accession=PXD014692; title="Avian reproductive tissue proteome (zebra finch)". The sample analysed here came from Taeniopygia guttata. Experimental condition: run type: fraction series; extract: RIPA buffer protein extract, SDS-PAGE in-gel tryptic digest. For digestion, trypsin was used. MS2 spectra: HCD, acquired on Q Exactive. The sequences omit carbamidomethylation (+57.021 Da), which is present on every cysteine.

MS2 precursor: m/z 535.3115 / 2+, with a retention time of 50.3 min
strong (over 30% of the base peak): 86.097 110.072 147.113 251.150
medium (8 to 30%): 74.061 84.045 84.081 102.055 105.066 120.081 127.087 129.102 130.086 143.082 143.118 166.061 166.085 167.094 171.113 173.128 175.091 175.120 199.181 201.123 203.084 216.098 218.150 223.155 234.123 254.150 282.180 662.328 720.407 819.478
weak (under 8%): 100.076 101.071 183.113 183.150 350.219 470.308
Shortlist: {"IHVGNAFIAK": "90%"}
Modified residues: none
Molecular formula: C50H80N14O12
Calculated monoisotopic mass: 1068.6080 Da
Matched intensity: 56%
Bonds covered: 4 of 9
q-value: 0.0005
From protein: Dual specificity protein phosphatase (DUSP3, A0A674GWG9)
Observed mass: 1068.608 Da
Assigned peaks: Imm-K-17 = 84.08; Imm-L/I = 86.10; Imm-H = 110.07; Imm-F = 120.08; y1-18 = 129.10; y1-17 = 130.09; y1 = 147.11; y2-17 = 201.12; y2 = 218.15; a2 = 223.16; b2 = 251.15; b3 = 350.22; y7 = 720.41; y8 = 819.48